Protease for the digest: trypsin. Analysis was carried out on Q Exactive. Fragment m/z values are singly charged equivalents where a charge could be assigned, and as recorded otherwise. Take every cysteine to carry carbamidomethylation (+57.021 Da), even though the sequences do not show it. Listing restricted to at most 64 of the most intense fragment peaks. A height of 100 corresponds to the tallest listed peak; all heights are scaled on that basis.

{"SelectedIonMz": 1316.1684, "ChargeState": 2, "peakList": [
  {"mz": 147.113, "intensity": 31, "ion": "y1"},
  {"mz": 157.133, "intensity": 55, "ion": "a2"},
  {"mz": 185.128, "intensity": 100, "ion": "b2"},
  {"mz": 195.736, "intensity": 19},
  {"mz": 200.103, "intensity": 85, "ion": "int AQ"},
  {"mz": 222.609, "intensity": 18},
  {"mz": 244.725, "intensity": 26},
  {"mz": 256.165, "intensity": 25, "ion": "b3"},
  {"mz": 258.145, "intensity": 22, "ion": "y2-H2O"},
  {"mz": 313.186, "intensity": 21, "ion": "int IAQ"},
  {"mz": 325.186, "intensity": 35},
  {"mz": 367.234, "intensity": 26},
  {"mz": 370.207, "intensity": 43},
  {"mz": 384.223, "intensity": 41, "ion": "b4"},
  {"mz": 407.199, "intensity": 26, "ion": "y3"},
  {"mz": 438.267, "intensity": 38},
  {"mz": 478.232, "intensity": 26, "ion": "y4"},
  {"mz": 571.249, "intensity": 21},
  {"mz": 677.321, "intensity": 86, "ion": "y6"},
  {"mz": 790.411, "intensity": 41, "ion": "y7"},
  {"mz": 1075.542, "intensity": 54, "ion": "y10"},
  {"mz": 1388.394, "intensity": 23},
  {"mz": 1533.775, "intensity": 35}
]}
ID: AIAQVGSISANSDQTIGDLIAQAMEK
Assignment confidence: probable
Could also be: -
Mods: none
Theoretical neutral mass: 2630.3221 Da
Bonds covered: 9 of 25
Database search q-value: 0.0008
Measured neutral mass: 2630.322 Da
Residues whose order the peaks leave open: A1-I2, V5-I16, G17-L19, A21-Q22, M24-E25